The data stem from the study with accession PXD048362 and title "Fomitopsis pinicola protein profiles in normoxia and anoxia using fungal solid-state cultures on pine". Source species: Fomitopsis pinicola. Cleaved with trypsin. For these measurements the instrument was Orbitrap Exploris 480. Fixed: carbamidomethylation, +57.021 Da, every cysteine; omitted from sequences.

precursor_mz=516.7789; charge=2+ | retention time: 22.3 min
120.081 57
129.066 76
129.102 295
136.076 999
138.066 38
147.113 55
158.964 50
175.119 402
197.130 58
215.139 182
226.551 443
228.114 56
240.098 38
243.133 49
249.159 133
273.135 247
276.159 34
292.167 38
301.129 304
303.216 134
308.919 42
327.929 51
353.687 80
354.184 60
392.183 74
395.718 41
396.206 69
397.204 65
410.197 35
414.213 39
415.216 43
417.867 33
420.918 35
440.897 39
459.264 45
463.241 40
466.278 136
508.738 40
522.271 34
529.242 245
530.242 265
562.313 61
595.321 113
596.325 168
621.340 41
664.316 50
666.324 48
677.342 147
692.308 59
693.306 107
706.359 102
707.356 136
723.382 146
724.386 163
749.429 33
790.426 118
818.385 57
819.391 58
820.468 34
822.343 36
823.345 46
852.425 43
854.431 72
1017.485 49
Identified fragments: y1 at 175.119, y2 at 303.216, y3 at 463.241, y4 at 562.313, y5 at 677.342, y6 at 790.426, y6 2+ at 395.718, b2 at 243.133, a2 at 215.139
Leading candidate: EIIDVCKR (prob. 0.99)
Modified residues: only the fixed ones; Formula: C43H77N13O14S; Monoisotopic mass: 1031.5434 Da; Precursor error: -0.1 ppm; Intensity explained: 17%; Cleavages seen: 6 of 7; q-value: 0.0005; From protein: 2-oxoglutarate dehydrogenase, mitochondrial (FOMPIDRAFT_130544, S8FDL0); Location: 191-198; Stretches of unproven order: E1-I2
Looks chimeric with: HYIDYEQEYKR [z=3] - b2 at 301.129, b3 at 414.213, y3 at 466.278, b4 at 529.242, y4 at 595.321, b5 at 692.308, y5 at 723.382, y6 at 852.425